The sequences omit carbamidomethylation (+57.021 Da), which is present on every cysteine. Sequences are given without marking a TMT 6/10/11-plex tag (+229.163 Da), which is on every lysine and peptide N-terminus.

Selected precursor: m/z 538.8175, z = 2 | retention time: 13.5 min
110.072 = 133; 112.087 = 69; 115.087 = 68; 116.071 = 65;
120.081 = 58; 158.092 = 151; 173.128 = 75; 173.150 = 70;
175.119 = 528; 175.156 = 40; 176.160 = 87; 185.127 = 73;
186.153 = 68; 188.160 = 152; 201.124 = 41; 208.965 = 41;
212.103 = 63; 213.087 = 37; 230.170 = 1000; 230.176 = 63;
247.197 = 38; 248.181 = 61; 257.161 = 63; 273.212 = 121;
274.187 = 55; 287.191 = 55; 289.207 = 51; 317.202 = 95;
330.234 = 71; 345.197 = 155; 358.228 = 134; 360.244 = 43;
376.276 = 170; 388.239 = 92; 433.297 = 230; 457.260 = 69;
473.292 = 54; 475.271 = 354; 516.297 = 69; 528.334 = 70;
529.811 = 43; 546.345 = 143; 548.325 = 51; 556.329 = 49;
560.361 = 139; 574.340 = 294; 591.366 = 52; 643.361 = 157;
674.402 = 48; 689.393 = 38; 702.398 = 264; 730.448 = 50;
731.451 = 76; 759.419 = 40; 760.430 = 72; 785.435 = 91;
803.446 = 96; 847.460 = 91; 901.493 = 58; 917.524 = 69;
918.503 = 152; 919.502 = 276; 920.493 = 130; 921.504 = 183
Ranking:
1) SASVQTVR (0.99)
Theoretical neutral mass: 1075.6189 Da | Mass error: +1.5 ppm | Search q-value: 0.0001 | Protein match: Rho GTPase-activating protein 8 (ARHGAP8, P85298) | Measured neutral mass: 1075.620 Da | Stretches of unproven order: none
Assigned peaks:
y1	175.119
y2	274.187
y6	689.393
y6++	345.197
y7	760.430
b1	317.202
b2	388.239
b3	475.271
b4	574.340
b5	702.398
b6	803.446
y1-NH3	158.092
y2-NH3	257.161
b3-H2O	457.260
b4-H2O	556.329
b6-H2O	785.435
a1	289.207
a2	360.244
a4	546.345
a5	674.402
p-H2O++	529.811
imm R-NH3	112.087
whole tag	230.170

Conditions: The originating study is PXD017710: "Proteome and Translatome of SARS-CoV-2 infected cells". The sample was taken from Homo sapiens. Sample details: run type: fraction series; material: cells; fraction: 3. Proteins were cut into peptides with trypsin. Recorded with HCD fragmentation (instrument: Q Exactive HF).